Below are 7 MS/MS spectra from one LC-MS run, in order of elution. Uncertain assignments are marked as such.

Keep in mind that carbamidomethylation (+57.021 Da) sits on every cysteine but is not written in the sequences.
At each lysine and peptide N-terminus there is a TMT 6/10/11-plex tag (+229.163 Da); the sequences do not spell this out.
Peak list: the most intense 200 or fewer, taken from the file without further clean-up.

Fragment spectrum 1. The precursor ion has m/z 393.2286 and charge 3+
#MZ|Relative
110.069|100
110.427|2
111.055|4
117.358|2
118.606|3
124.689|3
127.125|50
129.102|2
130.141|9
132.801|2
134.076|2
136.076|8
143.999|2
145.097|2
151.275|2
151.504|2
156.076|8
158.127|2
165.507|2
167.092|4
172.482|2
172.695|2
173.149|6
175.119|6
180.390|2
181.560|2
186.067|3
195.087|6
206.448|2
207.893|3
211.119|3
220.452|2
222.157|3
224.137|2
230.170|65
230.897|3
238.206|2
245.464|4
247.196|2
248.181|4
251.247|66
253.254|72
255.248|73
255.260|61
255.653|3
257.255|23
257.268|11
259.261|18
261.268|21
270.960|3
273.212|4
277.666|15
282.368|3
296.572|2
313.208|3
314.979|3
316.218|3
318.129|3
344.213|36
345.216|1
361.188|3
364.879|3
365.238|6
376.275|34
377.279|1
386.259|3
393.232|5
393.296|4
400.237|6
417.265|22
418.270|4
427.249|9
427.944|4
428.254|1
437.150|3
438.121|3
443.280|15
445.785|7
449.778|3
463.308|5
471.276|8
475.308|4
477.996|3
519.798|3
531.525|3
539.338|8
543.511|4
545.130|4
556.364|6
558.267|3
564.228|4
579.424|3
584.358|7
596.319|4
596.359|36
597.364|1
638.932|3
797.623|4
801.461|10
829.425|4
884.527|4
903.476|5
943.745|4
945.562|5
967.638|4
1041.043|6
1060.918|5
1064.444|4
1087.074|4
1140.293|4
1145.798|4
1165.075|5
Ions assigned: none made
Proposed sequence: unassigned

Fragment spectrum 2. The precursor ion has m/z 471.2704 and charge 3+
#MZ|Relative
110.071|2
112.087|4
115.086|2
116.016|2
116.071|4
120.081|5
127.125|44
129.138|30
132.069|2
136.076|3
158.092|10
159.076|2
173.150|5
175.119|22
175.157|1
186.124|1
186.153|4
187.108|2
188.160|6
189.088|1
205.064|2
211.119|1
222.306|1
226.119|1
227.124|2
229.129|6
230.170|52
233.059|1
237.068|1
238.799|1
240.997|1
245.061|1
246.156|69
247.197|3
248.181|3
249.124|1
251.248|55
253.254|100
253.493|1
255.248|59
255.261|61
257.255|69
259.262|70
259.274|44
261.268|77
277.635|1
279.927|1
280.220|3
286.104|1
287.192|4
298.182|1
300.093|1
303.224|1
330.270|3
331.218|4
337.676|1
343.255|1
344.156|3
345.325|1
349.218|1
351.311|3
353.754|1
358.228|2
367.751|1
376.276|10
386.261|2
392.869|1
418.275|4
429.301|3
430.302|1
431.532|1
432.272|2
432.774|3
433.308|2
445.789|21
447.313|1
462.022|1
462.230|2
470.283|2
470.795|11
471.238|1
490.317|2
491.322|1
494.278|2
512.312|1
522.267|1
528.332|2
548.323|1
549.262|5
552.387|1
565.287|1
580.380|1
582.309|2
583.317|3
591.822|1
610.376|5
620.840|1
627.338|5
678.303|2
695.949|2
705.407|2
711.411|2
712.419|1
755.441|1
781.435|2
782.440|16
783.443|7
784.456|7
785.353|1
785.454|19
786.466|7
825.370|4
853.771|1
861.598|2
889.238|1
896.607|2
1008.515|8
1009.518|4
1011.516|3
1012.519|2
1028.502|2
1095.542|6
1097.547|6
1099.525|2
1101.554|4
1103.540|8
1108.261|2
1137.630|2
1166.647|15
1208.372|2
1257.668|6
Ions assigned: 112.087 is Imm-R-NH3, 120.081 is Imm-F, 127.125 is tag reporter, 129.138 is tag reporter, 158.092 is y(1)-NH3, 175.119 is y(1), 229.129 is y(2)-NH3, 230.170 is cleaved tag, 246.156 is y(2), 344.156 is y(3)-NH3, 367.751 is b(2)(2+), 432.272 is b(3)(2+), 462.230 is y(4), 549.262 is y(5), 678.303 is y(6), 825.370 is y(7), 1166.647 is b(6)
Proposed sequence: KFESTDAR
Reliability: high
Formula: C56[13C]8H104N14[15N]2O19
Matched intensity: 25%
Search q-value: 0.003
Residues whose order the peaks leave open: T5-D6

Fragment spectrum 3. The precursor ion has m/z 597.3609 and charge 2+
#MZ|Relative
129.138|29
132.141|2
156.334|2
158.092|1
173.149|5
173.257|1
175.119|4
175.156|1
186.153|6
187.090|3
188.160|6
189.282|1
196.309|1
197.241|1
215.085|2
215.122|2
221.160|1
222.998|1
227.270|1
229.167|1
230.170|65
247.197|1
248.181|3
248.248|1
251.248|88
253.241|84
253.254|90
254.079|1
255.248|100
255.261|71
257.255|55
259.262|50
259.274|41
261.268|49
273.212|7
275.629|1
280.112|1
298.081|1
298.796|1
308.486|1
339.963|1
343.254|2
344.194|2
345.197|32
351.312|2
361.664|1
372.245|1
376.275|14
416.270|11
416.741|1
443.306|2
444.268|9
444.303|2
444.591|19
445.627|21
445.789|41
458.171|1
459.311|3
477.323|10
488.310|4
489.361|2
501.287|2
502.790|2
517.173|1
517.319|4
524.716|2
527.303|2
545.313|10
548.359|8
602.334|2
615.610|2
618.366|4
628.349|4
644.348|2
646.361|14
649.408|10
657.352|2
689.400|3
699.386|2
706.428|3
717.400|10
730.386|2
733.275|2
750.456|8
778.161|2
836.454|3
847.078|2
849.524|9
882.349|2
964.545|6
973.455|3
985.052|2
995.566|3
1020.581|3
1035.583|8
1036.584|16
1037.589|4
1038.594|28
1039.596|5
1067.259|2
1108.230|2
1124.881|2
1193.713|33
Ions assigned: 129.138 is tag reporter, 230.170 is cleaved tag, 345.197 is b(1), 376.275 is y(1), 416.270 is a(2), 444.268 is b(2), 459.311 is y(2)-H2O, 477.323 is y(2), 517.319 is a(3), 527.303 is b(3)-H2O, 545.313 is b(3), 548.359 is y(3), 618.366 is a(4), 628.349 is b(4)-H2O, 646.361 is b(4), 649.408 is y(4), 689.400 is a(5), 699.386 is b(5)-H2O, 717.400 is b(5), 750.456 is y(5), 849.524 is y(6), 1193.713 is p
Proposed sequence: DVTTATK
Reliability: high
Formula: C46[13C]8H94N10[15N]2O17
Matched intensity: 24%
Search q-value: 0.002
Residues whose order the peaks leave open: none

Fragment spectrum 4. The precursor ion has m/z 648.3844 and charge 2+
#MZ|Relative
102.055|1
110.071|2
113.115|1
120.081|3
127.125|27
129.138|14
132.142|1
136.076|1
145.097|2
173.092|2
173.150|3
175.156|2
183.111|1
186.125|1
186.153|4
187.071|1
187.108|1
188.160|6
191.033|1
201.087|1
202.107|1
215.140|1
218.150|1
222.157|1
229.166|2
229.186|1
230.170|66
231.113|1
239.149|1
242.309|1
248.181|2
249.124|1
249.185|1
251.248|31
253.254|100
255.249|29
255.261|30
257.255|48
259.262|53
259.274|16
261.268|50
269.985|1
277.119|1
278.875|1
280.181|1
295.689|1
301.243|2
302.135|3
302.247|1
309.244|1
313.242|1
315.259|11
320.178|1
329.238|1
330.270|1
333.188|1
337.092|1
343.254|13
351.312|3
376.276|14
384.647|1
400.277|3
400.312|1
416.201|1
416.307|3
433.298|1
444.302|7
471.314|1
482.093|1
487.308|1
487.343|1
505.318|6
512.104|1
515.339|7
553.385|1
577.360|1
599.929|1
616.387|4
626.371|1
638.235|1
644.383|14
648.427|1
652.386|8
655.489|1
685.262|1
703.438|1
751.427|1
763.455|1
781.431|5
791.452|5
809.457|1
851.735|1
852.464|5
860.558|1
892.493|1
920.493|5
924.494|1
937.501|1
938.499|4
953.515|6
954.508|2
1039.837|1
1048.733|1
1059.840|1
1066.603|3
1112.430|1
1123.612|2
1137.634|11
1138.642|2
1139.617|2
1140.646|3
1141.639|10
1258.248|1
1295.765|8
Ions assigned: 102.055 is Imm-E, 120.081 is Imm-F, 127.125 is tag reporter, 129.138 is tag reporter, 230.170 is cleaved tag, 315.259 is a(1), 343.254 is b(1), 376.276 is y(1), 416.307 is a(2), 444.302 is b(2), 487.308 is y(2)-H2O, 487.343 is a(3), 505.318 is y(2), 515.339 is b(3), 616.387 is a(4), 626.371 is b(4)-H2O, 644.383 is b(4), 652.386 is y(3), 763.455 is a(5), 781.431 is y(4), 791.452 is b(5), 852.464 is y(5), 892.493 is a(6), 920.493 is b(6), 953.515 is y(6), 1295.765 is p
Proposed sequence: LTAEFEK
Reliability: high
Formula: C54[13C]8H100N10[15N]2O17
Matched intensity: 33%
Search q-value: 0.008
Residues whose order the peaks leave open: none

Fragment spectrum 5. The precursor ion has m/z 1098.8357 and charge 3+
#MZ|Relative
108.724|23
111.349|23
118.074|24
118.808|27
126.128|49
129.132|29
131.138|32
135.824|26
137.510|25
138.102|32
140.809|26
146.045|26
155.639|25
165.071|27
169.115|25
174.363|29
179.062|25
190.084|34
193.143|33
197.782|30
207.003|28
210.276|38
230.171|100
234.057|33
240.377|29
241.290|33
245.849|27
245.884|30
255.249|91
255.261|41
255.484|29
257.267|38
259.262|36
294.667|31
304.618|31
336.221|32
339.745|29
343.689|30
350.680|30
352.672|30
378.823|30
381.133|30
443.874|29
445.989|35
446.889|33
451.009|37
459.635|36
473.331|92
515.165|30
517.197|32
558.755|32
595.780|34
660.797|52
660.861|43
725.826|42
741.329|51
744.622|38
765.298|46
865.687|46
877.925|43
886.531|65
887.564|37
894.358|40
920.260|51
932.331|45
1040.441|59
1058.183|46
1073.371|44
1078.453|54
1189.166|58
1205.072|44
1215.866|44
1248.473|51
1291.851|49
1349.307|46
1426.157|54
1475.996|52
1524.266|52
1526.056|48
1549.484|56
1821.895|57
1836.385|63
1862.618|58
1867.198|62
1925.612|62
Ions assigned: none made
Proposed sequence: unassigned

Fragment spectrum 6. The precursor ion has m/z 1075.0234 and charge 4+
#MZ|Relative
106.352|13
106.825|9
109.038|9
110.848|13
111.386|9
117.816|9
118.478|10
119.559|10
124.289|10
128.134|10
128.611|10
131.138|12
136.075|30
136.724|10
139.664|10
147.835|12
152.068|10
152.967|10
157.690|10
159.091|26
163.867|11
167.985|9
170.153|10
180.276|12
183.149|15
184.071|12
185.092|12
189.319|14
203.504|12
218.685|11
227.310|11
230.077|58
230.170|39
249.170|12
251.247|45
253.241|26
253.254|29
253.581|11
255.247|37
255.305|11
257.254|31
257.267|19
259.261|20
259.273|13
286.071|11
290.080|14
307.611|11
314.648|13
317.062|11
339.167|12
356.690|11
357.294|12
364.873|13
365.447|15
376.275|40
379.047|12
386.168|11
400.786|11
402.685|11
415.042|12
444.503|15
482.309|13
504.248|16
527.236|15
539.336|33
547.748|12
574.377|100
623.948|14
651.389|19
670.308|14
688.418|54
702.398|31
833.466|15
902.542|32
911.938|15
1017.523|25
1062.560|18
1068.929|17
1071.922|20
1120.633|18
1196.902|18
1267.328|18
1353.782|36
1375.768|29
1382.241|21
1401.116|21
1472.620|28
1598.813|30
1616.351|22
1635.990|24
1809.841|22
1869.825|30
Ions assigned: none made
Proposed sequence: no reliable match

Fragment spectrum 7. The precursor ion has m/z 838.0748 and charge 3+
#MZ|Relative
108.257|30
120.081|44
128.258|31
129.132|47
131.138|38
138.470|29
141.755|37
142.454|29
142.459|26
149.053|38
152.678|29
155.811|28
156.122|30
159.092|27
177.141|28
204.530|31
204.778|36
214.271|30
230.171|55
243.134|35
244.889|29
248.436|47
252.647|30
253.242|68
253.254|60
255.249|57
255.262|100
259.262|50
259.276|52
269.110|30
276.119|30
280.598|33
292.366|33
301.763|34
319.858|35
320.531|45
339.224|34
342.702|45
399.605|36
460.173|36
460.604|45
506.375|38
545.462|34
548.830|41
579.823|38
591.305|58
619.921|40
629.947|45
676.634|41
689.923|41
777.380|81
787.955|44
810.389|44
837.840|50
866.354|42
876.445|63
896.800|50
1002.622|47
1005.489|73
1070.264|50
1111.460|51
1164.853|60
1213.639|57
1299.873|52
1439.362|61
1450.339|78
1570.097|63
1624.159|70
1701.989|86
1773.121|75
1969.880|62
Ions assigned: 129.132 is tag reporter, 131.138 is tag reporter, 159.092 is Imm-W, 230.171 is cleaved tag, 591.305 is b(3), 777.380 is b(4), 810.389 is y(13)-NH3(2+), 876.445 is b(5), 1005.489 is b(6)
Proposed sequence: MTEWVENMVEQGDGSDVK
Reliability: very low

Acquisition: Origin (species): Mytilus galloprovincialis. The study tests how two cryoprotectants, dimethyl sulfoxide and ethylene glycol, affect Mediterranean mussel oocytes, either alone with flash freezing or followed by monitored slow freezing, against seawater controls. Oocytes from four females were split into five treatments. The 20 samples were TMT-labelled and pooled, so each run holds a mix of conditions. Sample details: material: oocytes; multiplexed conditions: seawater control, DMSO 1.5 M, ethylene glycol 1.5 M, each cryoprotectant with flash freezing or monitored slow freezing; fraction: 4. The sample was digested using trypsin. What were the spectra measured on? LTQ Orbitrap Elite.